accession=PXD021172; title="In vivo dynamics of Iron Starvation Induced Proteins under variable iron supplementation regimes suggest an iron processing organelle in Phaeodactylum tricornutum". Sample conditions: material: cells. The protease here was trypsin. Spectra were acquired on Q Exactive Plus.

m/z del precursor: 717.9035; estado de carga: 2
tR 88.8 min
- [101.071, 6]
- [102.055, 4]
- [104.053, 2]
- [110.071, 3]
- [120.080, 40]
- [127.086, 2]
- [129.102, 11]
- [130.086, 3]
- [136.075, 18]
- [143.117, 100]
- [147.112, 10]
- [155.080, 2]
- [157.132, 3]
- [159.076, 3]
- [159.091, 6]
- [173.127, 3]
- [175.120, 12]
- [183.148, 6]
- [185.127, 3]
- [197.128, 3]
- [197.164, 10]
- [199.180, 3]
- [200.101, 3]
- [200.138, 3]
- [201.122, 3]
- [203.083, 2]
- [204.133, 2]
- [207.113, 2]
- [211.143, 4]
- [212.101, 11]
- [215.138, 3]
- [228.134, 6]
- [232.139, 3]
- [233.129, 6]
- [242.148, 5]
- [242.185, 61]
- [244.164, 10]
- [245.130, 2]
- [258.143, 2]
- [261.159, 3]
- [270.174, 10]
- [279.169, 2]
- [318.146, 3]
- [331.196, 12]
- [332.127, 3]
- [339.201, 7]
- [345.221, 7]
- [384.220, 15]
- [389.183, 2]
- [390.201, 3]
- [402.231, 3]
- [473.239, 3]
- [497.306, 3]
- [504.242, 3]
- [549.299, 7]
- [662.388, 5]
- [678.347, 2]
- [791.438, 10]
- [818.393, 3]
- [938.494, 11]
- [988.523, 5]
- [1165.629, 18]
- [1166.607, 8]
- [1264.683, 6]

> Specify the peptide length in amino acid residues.
Number of residues: 12.

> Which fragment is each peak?
147.11 is y1, 244.16 is y2, 331.20 is y3, 402.23 is y4, 549.30 is y5, 662.39 is y6, 791.44 is y7, 938.49 is y8, 1165.63 is y10, 1264.68 is y11, 384.22 is b3, 497.31 is b4, 129.10 is y1-H2O, 130.09 is y1-NH3, 143.12 is a1, 242.19 is a2, 159.08 is internal-AS, 200.14 is internal-NL-CO, 228.13 is internal-NL, 261.16 is internal-LF, 390.20 is internal-LFE, 504.24 is internal-NLFE, 102.06 is imm. E, 120.08 is imm. F

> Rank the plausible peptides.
{"(cam)-LVNLFELFASPK": "probable"}

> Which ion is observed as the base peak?
The signal at m/z 143.117 is annotated a1: the first residue (L), charge 1+, minus CO.